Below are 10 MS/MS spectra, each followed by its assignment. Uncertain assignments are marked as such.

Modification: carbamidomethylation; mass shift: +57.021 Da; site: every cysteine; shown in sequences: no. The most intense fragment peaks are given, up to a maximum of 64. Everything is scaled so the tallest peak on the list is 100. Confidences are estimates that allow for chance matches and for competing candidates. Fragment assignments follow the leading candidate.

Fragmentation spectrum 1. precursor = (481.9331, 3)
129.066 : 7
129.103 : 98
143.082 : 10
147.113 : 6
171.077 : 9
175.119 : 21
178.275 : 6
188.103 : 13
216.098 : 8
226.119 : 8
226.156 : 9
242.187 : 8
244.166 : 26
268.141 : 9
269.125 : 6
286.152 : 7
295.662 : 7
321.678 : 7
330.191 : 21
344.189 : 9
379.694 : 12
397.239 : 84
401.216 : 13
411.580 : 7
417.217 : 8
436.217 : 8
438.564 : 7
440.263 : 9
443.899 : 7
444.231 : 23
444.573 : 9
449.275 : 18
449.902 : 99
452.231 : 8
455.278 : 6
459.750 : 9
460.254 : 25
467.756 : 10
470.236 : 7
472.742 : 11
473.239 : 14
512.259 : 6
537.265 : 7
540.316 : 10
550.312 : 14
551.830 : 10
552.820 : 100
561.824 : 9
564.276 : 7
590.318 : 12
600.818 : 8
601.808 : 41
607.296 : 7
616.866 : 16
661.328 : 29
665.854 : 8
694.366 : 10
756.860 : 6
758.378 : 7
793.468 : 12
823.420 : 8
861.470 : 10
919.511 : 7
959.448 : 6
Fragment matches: 129.103 = y1-H2O+; 147.113 = y1+; 226.156 = y2-H2O+; 242.187 = b2+; 244.166 = y2+; 397.239 = y7++; 444.231 = b8-NH3++; 449.275 = precursor-H3PO4+++; 540.316 = y5+; 550.312 = internal PRPQA; 551.830 = b11-H3PO4++; 552.820 = y11-H3PO4++; 600.818 = b11++; 601.808 = y11++; 616.866 = y12-H3PO4++; 665.854 = y12++; 793.468 = y7+; 919.511 = y9-H3PO4+
Potential peptides: {"LKGKGS[Phospho]PRPQAPK": "high"}
Elemental formula: C60H107N20O19P | Matched intensity: 48% | Residues the ladder does not order: G3-S6, P7-R8, P9-A11

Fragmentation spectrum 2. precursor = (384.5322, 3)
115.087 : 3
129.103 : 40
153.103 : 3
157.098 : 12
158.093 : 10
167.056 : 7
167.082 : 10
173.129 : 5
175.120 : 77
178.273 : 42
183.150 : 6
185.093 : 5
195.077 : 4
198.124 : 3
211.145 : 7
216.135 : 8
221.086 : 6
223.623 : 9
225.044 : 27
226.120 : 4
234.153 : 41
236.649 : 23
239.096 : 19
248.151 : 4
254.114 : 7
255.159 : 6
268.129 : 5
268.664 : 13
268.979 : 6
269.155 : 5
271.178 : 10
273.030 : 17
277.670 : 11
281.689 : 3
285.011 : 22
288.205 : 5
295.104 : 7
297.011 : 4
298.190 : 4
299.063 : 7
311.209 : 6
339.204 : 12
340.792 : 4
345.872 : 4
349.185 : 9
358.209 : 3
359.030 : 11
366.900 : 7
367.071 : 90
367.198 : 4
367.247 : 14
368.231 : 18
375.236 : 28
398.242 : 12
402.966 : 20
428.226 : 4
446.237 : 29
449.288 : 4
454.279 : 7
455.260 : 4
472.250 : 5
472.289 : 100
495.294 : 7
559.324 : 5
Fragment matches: no assignments
Potential peptides: unknown

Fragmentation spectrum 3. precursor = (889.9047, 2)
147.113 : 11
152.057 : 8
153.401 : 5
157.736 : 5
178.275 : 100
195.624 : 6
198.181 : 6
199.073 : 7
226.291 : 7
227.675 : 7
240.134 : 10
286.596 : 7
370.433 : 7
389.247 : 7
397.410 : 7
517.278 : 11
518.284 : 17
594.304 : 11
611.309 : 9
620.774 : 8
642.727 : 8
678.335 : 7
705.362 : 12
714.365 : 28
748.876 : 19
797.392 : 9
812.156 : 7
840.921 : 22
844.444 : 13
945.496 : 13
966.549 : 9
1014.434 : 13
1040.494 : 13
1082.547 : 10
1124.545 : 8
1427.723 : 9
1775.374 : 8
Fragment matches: no assignments
Potential peptides: unknown

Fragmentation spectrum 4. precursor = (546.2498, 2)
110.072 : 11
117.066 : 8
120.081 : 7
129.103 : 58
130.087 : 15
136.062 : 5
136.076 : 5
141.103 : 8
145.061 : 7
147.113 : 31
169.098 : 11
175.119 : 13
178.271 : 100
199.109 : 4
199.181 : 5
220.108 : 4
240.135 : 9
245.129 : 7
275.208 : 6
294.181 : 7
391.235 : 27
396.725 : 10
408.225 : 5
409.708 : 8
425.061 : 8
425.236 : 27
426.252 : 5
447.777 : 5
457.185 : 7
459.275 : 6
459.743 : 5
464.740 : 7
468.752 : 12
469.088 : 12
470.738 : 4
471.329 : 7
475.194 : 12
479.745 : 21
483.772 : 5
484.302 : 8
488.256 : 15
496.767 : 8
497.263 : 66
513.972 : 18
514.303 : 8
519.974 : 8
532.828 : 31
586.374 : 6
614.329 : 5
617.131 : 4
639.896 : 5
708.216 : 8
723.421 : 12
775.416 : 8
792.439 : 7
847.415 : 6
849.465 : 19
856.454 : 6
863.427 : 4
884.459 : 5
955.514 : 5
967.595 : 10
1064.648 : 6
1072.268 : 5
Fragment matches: 117.066 = a2+; 120.081 = imm F; 129.103 = y1-H2O+; 130.087 = y1-NH3+; 145.061 = b2+; 147.113 = y1+; 294.181 = y2+; 391.235 = y3+; 396.725 = y7-H3PO4++; 425.236 = y8-H3PO4++; 468.752 = y9-H3PO4++; 475.194 = b6-H3PO4+; 497.263 = precursor-H3PO4++; 723.421 = y6+; 792.439 = y7-H3PO4+; 847.415 = b9-H3PO4+; 849.465 = y8-H3PO4+
Potential peptides: {"GSGS[Phospho]GFKPFK": "high"}
Elemental formula: C47H71N12O16P | Matched intensity: 42% | Residues the ladder does not order: G1-S2, G3-S4, G5-K7

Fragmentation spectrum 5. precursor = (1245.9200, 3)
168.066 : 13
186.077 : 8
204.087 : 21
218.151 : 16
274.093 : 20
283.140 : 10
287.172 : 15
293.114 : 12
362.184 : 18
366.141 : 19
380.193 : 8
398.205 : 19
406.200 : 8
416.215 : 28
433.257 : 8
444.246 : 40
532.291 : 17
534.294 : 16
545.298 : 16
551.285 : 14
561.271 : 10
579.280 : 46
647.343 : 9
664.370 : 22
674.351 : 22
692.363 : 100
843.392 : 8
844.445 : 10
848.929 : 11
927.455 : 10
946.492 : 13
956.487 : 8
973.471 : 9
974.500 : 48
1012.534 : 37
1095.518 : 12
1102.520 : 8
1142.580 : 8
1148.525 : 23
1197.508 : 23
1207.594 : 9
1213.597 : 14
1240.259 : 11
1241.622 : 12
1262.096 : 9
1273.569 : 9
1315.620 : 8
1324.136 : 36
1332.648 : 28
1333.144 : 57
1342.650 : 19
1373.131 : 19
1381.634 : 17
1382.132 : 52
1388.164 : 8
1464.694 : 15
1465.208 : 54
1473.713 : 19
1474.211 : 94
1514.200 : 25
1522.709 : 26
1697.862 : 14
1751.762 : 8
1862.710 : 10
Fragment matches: no assignments
Potential peptides: none found

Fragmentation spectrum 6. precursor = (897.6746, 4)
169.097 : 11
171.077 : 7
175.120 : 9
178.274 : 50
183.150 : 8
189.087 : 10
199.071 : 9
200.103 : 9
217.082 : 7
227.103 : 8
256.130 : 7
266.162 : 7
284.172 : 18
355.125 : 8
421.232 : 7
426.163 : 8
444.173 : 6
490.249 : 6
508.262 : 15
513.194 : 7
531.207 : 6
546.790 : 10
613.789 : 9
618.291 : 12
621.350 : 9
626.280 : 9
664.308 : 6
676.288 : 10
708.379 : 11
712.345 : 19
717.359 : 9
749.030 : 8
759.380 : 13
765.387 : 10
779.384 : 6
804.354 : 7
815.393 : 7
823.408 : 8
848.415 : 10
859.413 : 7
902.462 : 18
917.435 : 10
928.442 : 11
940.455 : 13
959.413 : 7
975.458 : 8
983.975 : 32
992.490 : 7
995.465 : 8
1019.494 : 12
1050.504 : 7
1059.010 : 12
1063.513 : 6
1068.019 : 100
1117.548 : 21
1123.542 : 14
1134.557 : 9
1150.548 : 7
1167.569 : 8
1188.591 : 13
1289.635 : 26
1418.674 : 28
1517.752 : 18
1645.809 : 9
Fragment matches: 169.097 = internal PA; 189.087 = a2+; 199.071 = b2-H2O+; 200.103 = internal AQ; 217.082 = b2+; 256.130 = internal PAS; 266.162 = y2-H2O+; 284.172 = y2+; 421.232 = y3+; 444.173 = b5-H2O+; 490.249 = y4-H2O+; 508.262 = y4+; 531.207 = b6-H2O+; 618.291 = internal PASSFQ; 621.350 = y5+; 708.379 = y6+; 712.345 = y20+++; 759.380 = y14++; 823.408 = y15++; 859.413 = b9-H2O+; 902.462 = y8+; 940.455 = y17++; 975.458 = y18-NH3++; 983.975 = y18++; 1019.494 = y19++; 1059.010 = y20-H2O++; 1068.019 = y20++; 1117.548 = y10+; 1123.542 = y21-NH3++; 1167.569 = y22++; 1188.591 = y11+; 1289.635 = y12+; 1418.674 = y13+; 1517.752 = y14+; 1645.809 = y15+
Potential peptides: {"ESSSASLKSS[Phospho]PIAQPASSFQVETASQGHSISHHK": "low", "ESSS[Phospho]ASLKSSPIAQPASSFQVETASQGHSISHHK": "very low", "ESSSASLKS[Phospho]SPIAQPASSFQVETASQGHSISHHK": "very low", "ESS[Phospho]SASLKSSPIAQPASSFQVETASQGHSISHHK": "very low"}
The peaks do not settle the modification site.

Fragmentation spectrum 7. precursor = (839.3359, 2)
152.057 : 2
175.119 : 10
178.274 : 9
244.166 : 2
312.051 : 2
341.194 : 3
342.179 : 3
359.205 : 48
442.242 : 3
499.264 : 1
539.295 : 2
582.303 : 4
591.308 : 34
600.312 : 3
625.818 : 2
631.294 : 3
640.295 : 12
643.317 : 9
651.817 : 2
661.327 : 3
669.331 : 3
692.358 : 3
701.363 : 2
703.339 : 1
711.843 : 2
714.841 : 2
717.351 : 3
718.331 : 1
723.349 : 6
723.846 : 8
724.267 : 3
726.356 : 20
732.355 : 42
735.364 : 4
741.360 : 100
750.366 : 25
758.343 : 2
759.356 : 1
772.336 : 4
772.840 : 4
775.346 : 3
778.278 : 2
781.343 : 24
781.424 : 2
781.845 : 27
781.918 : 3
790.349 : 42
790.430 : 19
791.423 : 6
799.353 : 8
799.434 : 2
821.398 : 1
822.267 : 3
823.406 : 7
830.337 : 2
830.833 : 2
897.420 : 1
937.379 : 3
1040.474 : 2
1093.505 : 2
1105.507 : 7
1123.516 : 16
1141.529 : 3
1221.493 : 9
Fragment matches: 175.119 = y1+; 341.194 = y3-H2O+; 342.179 = y3-NH3+; 359.205 = y3+; 442.242 = y4-H3PO4+; 499.264 = y5-H3PO4+; 539.295 = internal PGLRD; 591.308 = y12-H3PO4++; 631.294 = y12-H2O++; 640.295 = y12++; 643.317 = y7-H3PO4+; 718.331 = y14-H3PO4++; 724.267 = y7-NH3+; 758.343 = y8-H3PO4+; 759.356 = y8-H3PO4+ isotope; 790.349 = precursor-H3PO4++; 830.337 = precursor-H2O++; 830.833 = precursor-NH3++; 937.379 = b9+; 1040.474 = b12-H3PO4+; 1221.493 = b13-H3PO4+
Potential peptides: {"SGSS[Phospho]PGLRDGSGT[Phospho]PSR": "low", "SGS[Phospho]SPGLRDGSGT[Phospho]PSR": "very low", "S[Phospho]GSSPGLRDGSGT[Phospho]PSR": "very low"}
The peaks do not settle the modification site.

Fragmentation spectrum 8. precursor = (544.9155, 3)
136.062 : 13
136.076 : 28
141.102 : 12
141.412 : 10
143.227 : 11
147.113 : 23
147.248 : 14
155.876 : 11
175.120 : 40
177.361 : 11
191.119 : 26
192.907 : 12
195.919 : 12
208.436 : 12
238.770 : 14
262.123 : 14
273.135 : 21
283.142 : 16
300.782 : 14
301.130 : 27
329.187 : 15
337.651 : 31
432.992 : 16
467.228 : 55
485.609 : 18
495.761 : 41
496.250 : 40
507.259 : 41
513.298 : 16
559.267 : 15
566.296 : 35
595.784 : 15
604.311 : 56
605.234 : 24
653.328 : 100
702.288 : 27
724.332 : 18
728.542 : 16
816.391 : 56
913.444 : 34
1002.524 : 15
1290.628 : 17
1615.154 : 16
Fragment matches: 136.076 = imm Y; 175.120 = y1+; 467.228 = y3+; 566.296 = y4+; 605.234 = b5-H2O+; 653.328 = y5+; 702.288 = b6-H2O+; 816.391 = y6+; 913.444 = y7+
Potential peptides: {"ESKT[Phospho]PPPYSVYER": "medium", "ES[Phospho]KTPPPYSVYER": "very low"}
The peaks do not settle the modification site.

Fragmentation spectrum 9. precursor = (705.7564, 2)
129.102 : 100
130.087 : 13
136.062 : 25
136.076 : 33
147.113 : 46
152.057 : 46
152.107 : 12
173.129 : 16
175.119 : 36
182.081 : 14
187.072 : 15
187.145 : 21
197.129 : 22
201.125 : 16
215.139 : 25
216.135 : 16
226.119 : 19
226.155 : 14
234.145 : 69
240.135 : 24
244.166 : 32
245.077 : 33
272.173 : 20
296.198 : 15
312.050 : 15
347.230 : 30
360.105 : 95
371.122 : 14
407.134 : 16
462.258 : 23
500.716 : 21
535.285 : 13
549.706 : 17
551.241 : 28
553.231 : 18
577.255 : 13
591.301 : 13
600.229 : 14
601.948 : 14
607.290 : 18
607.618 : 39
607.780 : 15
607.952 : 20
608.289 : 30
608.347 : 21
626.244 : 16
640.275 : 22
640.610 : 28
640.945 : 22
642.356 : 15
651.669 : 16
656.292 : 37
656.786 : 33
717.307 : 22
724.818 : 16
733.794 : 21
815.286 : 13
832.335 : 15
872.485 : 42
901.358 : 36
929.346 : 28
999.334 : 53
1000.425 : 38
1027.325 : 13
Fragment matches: 129.102 = y1-H2O+; 130.087 = y1-NH3+; 147.113 = y1+; 187.145 = a2+; 197.129 = b2-H2O+; 215.139 = b2+; 296.198 = b3-H2O+; 371.122 = y6-NH3++; 549.706 = y10-H3PO4++; 600.229 = y11-H3PO4++; 656.786 = precursor-H3PO4++; 717.307 = y7-H3PO4+; 815.286 = y7+; 832.335 = y8-H3PO4+; 999.334 = y9-H3PO4+
Potential peptides: {"LTVS[Phospho]DGES[Phospho]GEEK": "high"}
Elemental formula: C50H85N13O30P2 | Matched intensity: 25% | Residues the ladder does not order: L1-T2, V3-D5, G6-E11

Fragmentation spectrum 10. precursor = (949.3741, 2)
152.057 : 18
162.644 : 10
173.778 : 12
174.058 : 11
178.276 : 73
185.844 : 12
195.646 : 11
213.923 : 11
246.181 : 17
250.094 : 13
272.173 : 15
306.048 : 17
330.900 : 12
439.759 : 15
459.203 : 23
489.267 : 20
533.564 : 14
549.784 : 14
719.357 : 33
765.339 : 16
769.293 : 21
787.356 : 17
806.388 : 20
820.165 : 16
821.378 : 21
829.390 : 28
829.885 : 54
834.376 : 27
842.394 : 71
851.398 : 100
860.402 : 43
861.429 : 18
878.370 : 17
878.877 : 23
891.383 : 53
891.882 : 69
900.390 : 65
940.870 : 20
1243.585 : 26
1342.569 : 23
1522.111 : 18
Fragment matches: no assignments
Potential peptides: unidentified

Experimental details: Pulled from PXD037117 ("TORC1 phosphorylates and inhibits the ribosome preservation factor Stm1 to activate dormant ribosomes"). Species in the dataset: Saccharomyces cerevisiae and Homo sapiens. Recorded on Orbitrap Fusion Lumos.